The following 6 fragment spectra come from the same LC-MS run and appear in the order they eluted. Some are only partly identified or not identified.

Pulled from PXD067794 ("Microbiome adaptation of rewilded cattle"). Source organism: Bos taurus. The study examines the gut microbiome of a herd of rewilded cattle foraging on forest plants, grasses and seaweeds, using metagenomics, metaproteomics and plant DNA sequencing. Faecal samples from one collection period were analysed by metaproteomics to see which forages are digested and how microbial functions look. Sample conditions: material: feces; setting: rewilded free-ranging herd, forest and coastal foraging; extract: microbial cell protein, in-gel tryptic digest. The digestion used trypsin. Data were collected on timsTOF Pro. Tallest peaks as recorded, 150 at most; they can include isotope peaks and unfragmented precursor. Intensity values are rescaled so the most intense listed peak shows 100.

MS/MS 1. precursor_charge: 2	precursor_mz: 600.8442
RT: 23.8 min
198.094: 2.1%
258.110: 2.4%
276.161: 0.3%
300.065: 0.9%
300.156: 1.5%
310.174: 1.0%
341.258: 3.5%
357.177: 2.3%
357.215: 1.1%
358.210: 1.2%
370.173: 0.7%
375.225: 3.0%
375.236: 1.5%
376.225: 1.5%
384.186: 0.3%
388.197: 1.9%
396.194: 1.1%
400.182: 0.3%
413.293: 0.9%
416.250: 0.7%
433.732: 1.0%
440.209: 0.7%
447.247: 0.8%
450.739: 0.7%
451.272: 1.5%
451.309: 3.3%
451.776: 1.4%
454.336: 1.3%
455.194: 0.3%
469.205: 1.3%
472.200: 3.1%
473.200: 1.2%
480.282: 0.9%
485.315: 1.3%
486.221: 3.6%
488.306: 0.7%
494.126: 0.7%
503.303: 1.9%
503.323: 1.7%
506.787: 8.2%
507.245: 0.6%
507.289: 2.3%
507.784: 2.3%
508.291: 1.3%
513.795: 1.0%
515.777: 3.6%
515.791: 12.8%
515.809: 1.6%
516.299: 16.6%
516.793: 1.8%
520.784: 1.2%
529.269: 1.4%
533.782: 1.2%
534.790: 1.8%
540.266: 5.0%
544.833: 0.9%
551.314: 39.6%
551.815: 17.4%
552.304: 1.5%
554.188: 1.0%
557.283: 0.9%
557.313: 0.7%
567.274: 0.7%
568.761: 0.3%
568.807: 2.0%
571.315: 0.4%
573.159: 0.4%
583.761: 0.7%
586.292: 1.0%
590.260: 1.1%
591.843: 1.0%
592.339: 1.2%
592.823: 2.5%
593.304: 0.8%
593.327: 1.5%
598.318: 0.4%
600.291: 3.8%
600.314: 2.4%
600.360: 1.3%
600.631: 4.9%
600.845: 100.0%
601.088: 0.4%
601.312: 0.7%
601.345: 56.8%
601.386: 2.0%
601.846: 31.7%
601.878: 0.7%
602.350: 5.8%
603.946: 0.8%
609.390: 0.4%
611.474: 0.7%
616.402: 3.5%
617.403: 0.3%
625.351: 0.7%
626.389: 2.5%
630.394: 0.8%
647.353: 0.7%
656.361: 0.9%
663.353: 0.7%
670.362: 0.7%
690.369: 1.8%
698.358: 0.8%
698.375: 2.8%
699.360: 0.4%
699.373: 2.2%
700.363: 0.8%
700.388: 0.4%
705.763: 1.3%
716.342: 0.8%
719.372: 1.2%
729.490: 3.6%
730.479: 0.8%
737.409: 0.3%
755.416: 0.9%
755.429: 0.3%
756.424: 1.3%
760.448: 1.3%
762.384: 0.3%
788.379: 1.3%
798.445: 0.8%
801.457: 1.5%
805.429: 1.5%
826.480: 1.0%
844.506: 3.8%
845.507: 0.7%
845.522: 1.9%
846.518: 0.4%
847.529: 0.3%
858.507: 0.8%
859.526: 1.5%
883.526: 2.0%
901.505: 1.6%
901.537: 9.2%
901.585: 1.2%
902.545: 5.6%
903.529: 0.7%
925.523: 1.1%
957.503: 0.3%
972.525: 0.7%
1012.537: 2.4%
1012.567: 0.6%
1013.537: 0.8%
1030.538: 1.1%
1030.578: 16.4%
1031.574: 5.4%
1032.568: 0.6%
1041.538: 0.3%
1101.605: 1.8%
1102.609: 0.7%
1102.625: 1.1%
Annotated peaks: precursor(2+) = 600.845, precursor(2+)+i = 601.345, precursor(2+)+2i = 601.846, precursor(2+)+3i = 602.350, y7 = 844.506, y6 = 729.490, y5 = 616.402, b4 = 472.200, b6 = 698.375, b3 = 357.177, b6+i = 699.373, y4 = 503.323, y4-18 = 485.315, precursor-17(2+) = 592.339, b4+i = 473.200, b8 = 925.523, precursor-18(2+) = 591.843, b5-18 = 567.274, y7+i = 845.507, y7+2i = 846.518, y2 = 276.161, y5+i = 617.403
Likeliest peptide: EINDLLVKEK
Posterior probability: 0.90
Mods: none
Precursor error: -1.9 ppm
Protein match: Basal body-orientation factor 1 (BBOF1, A0ABI0P3Z8)
Measured neutral mass: 1199.674 Da

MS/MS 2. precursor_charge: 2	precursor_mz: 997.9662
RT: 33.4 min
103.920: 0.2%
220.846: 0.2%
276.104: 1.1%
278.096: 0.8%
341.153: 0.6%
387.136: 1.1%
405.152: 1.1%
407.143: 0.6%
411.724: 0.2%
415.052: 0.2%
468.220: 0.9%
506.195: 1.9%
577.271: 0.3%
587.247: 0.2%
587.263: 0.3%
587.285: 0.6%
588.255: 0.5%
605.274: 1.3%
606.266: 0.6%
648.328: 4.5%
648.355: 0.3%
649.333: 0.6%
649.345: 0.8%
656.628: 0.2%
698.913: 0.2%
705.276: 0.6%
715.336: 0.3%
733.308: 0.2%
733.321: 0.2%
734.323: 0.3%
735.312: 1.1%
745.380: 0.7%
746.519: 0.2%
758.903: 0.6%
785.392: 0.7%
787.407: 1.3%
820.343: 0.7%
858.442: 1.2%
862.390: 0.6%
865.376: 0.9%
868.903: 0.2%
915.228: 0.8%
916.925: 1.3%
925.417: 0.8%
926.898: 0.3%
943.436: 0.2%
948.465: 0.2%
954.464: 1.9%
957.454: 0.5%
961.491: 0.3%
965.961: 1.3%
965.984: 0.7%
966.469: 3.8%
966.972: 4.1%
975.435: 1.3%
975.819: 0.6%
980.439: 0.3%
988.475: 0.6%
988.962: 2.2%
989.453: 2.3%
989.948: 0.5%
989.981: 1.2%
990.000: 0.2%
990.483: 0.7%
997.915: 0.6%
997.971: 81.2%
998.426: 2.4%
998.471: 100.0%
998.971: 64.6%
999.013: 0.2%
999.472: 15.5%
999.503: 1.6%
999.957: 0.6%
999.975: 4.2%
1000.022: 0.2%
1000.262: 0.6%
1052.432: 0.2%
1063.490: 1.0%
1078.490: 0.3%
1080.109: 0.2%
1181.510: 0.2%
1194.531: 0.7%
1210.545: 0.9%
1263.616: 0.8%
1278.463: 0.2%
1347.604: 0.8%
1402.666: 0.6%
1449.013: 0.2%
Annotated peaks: precursor(2+)+i = 998.471, precursor(2+) = 997.971, precursor(2+)+2i = 998.971, precursor(2+)+3i = 999.472, y5 = 648.328, precursor-18(2+) = 988.962, b4 = 506.195, b2 = 276.104, b3 = 405.152, b3-18 = 387.136, b10 = 1210.545, b11 = 1347.604, y6 = 785.392, b7 = 820.343, y12(2+) = 745.380, y5+i = 649.333, b5-18 = 587.247, b6 = 733.321, y7 = 948.465
Likeliest peptide: M[+15.9949]QETVQSINYHPFEQK
Posterior probability: 0.99
Mods: oxidation on M1
Precursor error: -1.3 ppm
Protein match: Olfactomedin 4 (OLFM4, F1MVJ8)
Measured neutral mass: 1993.918 Da

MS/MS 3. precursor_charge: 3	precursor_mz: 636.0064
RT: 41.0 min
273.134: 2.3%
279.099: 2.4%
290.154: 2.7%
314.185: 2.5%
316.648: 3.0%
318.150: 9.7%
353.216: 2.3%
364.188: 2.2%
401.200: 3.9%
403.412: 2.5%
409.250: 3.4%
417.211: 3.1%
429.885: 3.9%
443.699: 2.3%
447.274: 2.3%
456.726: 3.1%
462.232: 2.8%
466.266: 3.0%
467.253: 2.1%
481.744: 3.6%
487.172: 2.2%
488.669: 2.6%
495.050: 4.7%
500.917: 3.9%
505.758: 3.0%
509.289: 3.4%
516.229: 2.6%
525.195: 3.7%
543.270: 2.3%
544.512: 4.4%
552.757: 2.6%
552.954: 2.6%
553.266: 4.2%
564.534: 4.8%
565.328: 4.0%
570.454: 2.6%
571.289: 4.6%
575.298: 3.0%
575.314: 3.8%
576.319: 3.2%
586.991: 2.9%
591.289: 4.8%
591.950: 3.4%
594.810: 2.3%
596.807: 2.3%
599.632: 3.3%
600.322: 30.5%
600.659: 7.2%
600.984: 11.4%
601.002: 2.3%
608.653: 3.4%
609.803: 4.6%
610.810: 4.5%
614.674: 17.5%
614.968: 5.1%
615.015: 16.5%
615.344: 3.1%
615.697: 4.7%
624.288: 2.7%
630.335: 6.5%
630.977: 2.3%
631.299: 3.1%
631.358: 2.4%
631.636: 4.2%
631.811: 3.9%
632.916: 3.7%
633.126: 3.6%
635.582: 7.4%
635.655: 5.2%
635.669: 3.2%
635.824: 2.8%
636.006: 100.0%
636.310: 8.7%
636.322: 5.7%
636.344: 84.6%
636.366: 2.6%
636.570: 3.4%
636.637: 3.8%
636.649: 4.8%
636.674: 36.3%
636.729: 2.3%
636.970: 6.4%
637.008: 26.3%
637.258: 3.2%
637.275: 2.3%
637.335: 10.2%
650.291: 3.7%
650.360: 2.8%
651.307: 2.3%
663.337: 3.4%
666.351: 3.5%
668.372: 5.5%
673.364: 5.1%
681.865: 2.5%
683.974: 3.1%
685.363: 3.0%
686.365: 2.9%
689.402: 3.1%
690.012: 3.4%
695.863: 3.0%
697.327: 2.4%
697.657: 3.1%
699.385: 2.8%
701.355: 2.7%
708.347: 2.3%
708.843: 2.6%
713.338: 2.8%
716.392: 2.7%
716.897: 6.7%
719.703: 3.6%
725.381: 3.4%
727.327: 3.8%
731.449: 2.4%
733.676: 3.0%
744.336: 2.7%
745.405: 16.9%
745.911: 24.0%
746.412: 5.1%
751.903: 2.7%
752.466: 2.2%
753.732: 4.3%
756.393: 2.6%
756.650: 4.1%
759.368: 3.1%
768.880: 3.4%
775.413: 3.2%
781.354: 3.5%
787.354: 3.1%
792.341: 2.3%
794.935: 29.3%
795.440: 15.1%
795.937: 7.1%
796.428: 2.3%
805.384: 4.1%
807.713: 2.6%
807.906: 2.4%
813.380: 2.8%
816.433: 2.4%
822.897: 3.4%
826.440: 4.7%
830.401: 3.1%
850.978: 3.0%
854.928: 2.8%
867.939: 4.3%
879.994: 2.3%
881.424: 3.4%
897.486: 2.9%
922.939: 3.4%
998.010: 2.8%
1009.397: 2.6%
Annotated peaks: precursor(3+) = 636.006, precursor(3+)+i = 636.344, y14(2+) = 794.935, y13(2+)+i = 745.911, precursor-64(3+) = 614.674, y13(2+) = 745.405, precursor-64(3+)+i = 615.015, y14(2+)+i = 795.440, b3 = 318.150, y14(2+)+2i = 795.937, y12(2+) = 716.897, precursor-17(3+) = 630.335, y11(2+) = 668.372, y13(2+)+2i = 746.412, b6 = 571.289, b11(2+) = 609.803, LSAE internal = 401.200, y5 = 575.314, b12(2+) = 666.351, b4 = 417.211, precursor-64(3+)+2i = 615.344, y8(2+) = 466.266, y4 = 462.232, a3 = 290.154, b4-64 = 353.216, y16(2+) = 879.994
Likeliest peptide: M[+15.9949]GIVGPEFKDKLLSAER
Posterior probability: 0.99
Mods: oxidation on M1
Precursor error: -2.9 ppm
Protein match: Plectin (PLEC, A0A3Q1MRS3)
Measured neutral mass: 1904.997 Da

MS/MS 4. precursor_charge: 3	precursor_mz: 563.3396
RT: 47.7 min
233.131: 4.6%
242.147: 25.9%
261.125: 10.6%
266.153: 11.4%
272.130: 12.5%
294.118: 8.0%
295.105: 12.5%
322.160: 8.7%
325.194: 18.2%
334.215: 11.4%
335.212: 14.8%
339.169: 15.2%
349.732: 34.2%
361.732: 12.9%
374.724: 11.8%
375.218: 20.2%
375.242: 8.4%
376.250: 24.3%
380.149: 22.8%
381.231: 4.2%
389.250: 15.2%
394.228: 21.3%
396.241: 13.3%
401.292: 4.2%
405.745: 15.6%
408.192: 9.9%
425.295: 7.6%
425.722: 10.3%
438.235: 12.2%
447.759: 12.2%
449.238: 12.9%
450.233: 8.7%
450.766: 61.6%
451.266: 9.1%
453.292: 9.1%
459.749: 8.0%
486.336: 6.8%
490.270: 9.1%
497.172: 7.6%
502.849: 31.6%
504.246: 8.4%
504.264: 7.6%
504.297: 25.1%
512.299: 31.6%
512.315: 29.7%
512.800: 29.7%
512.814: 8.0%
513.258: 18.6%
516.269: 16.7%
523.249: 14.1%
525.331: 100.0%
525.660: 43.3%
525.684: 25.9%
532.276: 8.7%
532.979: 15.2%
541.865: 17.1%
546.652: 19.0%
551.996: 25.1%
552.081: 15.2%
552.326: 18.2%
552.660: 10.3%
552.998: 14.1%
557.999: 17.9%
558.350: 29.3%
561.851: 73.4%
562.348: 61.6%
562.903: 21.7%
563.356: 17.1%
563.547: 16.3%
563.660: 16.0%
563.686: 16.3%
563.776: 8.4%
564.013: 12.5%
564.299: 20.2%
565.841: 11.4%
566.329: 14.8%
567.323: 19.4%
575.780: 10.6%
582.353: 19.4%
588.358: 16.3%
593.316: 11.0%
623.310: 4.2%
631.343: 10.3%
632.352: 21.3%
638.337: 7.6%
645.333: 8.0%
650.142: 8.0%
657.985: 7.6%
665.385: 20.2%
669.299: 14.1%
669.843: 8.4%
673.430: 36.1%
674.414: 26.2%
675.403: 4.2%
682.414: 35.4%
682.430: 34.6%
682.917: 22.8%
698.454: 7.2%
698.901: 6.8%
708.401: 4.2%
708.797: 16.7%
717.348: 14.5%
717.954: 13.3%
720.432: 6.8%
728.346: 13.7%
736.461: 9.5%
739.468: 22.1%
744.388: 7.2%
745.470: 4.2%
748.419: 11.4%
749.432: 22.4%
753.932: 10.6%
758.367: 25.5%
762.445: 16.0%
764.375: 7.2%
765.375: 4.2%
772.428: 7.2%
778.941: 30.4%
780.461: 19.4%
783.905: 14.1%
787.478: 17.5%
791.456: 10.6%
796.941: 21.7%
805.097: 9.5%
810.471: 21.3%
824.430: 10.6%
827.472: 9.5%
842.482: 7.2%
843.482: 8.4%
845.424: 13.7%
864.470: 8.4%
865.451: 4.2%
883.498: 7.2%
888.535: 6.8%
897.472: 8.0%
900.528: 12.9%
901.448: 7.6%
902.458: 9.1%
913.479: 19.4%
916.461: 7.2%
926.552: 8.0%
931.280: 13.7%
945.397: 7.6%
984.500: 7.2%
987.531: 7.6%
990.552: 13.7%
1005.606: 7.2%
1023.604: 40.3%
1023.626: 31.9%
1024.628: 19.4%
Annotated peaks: y12(2+) = 682.414, y6(2+) = 349.732, y9 = 1023.626, y9(2+) = 512.315, y12(2+)+i = 682.917, y7-17 = 810.471, b6 = 665.385, y9+i = 1024.628, y14(2+) = 787.478, b7 = 762.445, y7-17(2+) = 405.745, b5 = 566.329, b9 = 990.552, y9(2+)+i = 512.814, y8 = 926.552, y6 = 698.454, y9-18 = 1005.606
Likeliest peptide: NPILQVPVENKVLPK
Posterior probability: 0.80
Could also be: none of these, 0.20
Measured neutral mass: 1686.997 Da

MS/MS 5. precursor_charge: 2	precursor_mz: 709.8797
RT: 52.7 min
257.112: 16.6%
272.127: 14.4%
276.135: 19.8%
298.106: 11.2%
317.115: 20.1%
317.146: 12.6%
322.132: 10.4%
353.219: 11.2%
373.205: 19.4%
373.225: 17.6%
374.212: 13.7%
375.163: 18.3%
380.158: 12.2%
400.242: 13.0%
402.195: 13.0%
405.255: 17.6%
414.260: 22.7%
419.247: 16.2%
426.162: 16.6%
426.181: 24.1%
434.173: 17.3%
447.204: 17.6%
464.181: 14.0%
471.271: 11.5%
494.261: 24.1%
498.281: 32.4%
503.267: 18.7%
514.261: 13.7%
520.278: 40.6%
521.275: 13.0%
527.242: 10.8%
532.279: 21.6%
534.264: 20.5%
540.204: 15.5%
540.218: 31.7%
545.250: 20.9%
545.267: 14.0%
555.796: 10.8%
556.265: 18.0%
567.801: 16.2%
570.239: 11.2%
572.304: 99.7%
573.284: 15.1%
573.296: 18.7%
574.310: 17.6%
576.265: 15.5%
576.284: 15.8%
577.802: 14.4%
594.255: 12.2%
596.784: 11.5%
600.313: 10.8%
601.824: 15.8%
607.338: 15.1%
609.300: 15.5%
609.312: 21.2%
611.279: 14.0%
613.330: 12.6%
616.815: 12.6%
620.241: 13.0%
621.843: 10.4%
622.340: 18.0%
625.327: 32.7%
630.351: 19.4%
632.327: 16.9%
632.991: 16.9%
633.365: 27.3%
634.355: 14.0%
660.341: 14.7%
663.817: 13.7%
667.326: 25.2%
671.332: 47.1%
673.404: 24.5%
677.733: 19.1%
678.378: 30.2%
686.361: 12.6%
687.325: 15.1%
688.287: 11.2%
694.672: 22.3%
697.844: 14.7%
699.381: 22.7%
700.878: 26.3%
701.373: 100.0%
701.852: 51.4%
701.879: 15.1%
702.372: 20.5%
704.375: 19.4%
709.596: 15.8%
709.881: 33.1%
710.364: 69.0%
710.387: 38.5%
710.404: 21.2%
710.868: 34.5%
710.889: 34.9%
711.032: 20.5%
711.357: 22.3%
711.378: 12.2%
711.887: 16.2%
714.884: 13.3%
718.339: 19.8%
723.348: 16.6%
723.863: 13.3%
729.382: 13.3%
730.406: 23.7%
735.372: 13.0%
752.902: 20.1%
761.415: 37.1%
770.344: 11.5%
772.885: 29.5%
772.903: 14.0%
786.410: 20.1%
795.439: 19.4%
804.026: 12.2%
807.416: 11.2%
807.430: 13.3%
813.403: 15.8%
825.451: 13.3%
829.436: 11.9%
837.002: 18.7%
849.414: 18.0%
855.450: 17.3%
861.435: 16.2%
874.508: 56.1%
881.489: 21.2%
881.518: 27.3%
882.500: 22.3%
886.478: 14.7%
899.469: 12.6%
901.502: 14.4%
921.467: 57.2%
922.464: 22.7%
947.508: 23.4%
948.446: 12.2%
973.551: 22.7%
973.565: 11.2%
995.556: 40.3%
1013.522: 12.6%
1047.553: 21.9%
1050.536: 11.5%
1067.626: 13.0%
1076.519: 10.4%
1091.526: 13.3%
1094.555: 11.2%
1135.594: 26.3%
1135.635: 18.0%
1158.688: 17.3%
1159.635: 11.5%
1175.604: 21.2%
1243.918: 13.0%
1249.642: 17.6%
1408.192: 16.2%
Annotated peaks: precursor-17(2+) = 701.373, y7 = 874.508, y4 = 520.278, precursor(2+)+i = 710.387, y6 = 761.415, precursor(2+)+2i = 710.889, precursor(2+) = 709.881, y5 = 633.365, precursor-18(2+) = 700.878, b9-18+i = 882.500, b9-18 = 881.489, b6 = 545.250, b8 = 786.410, y3 = 373.205, y11-17(2+) = 622.340, precursor-17(2+)+i = 701.879, b4 = 317.146, b9 = 899.469, y8 = 973.565, b6-18 = 527.242, y11-18(2+) = 621.843
Likeliest peptide: ASGTEVIQLFPEK
Posterior probability: 0.90
Mods: none
Precursor error: -0.3 ppm
Protein match: Apoptosis-inducing factor 1, mitochondrial (AIFM1, A0AAA9SP56)
Measured neutral mass: 1417.745 Da
Probable second peptide in the scan: AVNTLNEALEFAK, 2+, precursor 710.38. Ions: y4 = 494.261, b6 = 613.330, y7 = 807.430, y8 = 921.467, y10 = 1135.594, y11 = 1249.642

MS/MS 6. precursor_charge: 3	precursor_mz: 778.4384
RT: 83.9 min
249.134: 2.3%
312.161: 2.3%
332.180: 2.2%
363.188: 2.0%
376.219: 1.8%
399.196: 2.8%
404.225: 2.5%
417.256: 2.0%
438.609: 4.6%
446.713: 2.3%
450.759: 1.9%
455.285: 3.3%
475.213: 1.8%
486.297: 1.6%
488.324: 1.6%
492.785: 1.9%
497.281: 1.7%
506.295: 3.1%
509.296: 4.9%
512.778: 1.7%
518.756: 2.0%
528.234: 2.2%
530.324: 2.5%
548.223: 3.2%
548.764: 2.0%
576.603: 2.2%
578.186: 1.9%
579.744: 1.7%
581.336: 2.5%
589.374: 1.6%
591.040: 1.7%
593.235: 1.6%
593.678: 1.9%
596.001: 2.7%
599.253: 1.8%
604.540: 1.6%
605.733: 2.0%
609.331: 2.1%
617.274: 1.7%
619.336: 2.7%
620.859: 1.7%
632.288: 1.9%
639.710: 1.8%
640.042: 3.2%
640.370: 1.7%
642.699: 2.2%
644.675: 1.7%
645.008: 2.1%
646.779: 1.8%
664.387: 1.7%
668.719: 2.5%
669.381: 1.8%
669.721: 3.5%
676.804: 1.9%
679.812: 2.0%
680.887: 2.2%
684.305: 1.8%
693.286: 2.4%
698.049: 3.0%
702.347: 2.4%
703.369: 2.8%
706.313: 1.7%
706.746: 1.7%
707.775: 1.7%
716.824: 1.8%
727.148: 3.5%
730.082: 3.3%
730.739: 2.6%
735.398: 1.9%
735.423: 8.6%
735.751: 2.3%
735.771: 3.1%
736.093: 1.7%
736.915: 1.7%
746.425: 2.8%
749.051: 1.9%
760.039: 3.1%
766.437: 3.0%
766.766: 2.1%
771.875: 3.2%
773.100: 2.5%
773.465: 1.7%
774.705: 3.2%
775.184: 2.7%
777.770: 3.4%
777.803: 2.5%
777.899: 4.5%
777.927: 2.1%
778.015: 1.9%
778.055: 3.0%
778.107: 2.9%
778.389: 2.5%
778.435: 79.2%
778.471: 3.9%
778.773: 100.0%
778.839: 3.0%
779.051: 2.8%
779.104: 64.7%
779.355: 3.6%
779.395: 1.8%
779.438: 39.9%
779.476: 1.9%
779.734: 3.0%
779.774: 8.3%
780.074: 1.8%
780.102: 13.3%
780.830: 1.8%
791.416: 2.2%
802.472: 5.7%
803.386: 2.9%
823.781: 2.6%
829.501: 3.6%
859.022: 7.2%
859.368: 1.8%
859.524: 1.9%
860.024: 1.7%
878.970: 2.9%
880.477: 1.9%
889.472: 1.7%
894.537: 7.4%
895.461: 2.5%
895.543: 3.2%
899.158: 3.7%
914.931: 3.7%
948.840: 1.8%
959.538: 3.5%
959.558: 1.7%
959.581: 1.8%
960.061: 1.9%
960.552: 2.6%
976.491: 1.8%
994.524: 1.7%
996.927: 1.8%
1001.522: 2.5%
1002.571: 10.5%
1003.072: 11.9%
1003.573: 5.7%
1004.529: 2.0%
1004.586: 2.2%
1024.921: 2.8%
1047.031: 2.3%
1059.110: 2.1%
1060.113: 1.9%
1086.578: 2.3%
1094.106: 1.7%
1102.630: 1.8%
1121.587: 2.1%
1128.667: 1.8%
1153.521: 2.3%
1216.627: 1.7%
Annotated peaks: precursor(3+)+i = 778.773, precursor(3+) = 778.435, precursor(3+)+2i = 779.104, precursor(3+)+3i = 779.438, y17(2+)+i = 1003.072, y17(2+) = 1002.571, y19(3+) = 735.423, y15(2+) = 894.537, y14(2+) = 859.022, y13(2+) = 802.472, y17(2+)+2i = 1003.573, y17(3+) = 668.719, b16(2+) = 895.461, y19(3+)+i = 735.751, b5-18 = 528.234, y18(2+) = 1059.110, y14(2+)+i = 859.524, y19(2+) = 1102.630, y10(2+) = 620.859, y12-18(2+) = 736.915, b6 = 617.274, y5-17 = 664.387, y14(2+)+2i = 860.024, b19(2+) = 1094.106
Likeliest peptide: [+42.0106]-SSLSEAIIHLAIDLFHQIRK
Posterior probability: 0.90
Mods: acetylation on the N-terminus
Precursor error: +1.3 ppm
Measured neutral mass: 2332.293 Da